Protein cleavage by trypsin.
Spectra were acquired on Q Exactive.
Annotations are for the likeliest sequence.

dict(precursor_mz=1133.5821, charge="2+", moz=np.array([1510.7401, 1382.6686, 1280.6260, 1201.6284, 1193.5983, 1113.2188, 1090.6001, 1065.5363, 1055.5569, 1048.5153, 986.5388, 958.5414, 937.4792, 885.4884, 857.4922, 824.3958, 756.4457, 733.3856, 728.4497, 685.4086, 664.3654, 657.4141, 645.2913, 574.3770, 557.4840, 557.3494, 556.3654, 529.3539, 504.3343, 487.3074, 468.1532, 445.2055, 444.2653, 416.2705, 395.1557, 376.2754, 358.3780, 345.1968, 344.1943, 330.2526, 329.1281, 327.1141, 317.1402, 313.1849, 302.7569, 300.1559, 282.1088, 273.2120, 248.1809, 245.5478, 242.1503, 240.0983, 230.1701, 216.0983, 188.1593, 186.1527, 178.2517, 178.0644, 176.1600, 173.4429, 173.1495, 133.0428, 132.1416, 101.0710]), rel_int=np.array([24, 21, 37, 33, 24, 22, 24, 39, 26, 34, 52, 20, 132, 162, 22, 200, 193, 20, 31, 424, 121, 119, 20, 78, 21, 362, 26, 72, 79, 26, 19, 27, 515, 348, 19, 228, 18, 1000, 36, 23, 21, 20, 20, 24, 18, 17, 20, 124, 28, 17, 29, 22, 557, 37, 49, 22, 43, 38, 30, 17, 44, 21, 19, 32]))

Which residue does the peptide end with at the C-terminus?
It is lysine (K).

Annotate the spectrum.
| m/z | ion |
|---|---|
| 376.2754 | y1 |
| 504.3343 | y2 |
| 664.3654 | y3 |
| 824.3958 | y4 |
| 937.4792 | y5 |
| 1065.5363 | y6 |
| 1193.5983 | y7 |
| 1280.6260 | y8 |
| 345.1968 | b1 |
| 444.2653 | b2 |
| 557.3494 | b3 |
| 685.4086 | b4 |
| 756.4457 | b5 |
| 885.4884 | b6 |
| 986.5388 | b7 |
| 1201.6284 | b9 |
| 487.3074 | y2-17 |
| 1048.5153 | y6-17 |
| 1055.5569 | b8-18 |
| 416.2705 | a2 |
| 529.3539 | a3 |
| 657.4141 | a4 |
| 728.4497 | a5 |
| 857.4922 | a6 |
| 958.5414 | a7 |
| 216.0983 | internal-SQ |
| 242.1503 | internal-LQ |
| 313.1849 | internal-LQA |
| 445.2055 | internal-TSQQ |
| 101.0710 | Q immonium |
| 133.0428 | C(cam) immonium |
| 230.1701 | cleaved tag |

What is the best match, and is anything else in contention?
[TMT6plex]-DVLQAETSQQLC[Carbamidomethyl]C[Carbamidomethyl]QK[TMT6plex] (confidence 99%)